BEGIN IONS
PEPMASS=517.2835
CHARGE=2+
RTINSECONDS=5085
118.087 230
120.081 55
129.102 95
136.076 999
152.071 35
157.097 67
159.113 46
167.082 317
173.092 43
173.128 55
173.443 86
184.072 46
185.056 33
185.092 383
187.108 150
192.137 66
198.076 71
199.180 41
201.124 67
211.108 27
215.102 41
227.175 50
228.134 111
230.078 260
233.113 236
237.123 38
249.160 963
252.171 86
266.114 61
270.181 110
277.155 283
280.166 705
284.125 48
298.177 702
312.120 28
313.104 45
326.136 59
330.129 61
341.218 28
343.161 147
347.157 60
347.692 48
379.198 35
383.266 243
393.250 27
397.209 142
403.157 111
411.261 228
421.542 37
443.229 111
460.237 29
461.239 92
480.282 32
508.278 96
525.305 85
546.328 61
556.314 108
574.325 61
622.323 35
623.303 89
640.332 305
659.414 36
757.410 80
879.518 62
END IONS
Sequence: YLPSIINDV
Probability: 99%
Lower-ranked matches: n/a
Monoisotopic mass: 1032.5492 Da
Intensity explained: 62%
Backbone bonds with an ion: 6 of 8
Fragment ions: imm. Y 136.076 | a2 249.160 | internal LPS-H2O 280.166 | internal LPS 298.177 | internal PSIIND 640.332 | b2 277.155 | y2 233.113 | y1 118.087 | internal LPSI 411.261 | internal IND 343.161 | b4-H2O 443.229 | b5-H2O 556.314 | precursor-H2O++ 508.278 | b4 461.239 | internal PSIIN 525.305 | y7 757.410 | b5 574.325 | y3-NH3 330.129 | a5 546.328 | y3 347.157 | y2-H2O 215.102 | y4 460.237 | internal IIN 341.218

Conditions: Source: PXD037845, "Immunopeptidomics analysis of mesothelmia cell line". Organism: Homo sapiens. These are peptides measured without any protease digest. Acquisition was done on Orbitrap Fusion.